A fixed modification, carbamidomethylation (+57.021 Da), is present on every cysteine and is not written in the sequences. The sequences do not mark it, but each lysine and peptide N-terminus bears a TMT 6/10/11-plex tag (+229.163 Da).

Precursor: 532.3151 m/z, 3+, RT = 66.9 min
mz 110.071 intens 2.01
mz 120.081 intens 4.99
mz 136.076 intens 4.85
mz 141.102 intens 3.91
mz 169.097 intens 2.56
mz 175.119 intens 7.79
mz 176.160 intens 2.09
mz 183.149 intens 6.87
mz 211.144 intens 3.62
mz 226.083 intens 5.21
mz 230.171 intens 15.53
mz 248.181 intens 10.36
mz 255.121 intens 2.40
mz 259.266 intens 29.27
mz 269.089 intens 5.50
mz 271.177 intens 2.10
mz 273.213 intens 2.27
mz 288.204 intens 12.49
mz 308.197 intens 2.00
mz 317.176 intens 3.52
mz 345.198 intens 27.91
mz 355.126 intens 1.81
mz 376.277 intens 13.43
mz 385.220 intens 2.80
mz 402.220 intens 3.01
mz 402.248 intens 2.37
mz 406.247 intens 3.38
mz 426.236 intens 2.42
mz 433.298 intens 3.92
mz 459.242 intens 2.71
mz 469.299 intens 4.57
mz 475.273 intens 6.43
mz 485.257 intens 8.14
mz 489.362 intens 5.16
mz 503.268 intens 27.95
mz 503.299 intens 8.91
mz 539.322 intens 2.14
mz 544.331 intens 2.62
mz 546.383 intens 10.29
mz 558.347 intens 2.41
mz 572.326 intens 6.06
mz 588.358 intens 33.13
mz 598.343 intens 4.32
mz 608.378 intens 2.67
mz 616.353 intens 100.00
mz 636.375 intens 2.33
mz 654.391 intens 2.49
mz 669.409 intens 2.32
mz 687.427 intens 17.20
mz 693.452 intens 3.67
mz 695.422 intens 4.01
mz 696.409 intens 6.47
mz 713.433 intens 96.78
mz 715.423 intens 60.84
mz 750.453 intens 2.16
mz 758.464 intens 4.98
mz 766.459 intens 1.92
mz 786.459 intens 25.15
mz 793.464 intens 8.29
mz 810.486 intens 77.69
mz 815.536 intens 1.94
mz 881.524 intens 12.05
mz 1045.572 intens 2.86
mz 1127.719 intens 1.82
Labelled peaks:
y1	175.119
tag ion	230.171
y2-NH3	271.177
y2	288.204
internal PPL	308.197
y3-NH3	385.220
y3	402.248
internal PLTN	426.236
b3-NH3	485.257
y4	503.299
internal PLTNL	539.322
b4-NH3	598.343
internal PPLTNL	636.375
y6-H2O	695.422
y6-NH3	696.409
y6	713.433
y7-NH3	793.464
y7	810.486
y8	881.524
Peptide: NGTLVAPPLTNLR, 0.90
PTMs: only the fixed ones
Chemical formula: C68[13C]4H124N19[15N]O20
Calculated monoisotopic mass: 1593.9405 Da
Precursor error: -10.7 ppm
Share of listed intensity explained: 37%
Neutral mass: 1593.923 Da

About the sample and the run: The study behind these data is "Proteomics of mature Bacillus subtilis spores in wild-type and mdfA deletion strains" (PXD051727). Sample: Bacillus subtilis PY79. Experimental condition: strain: PY79; material: mature spores; extract: high pH reversed-phase peptide fraction; fraction: 4. Digestion was done with trypsin. MS instrument: Orbitrap Fusion.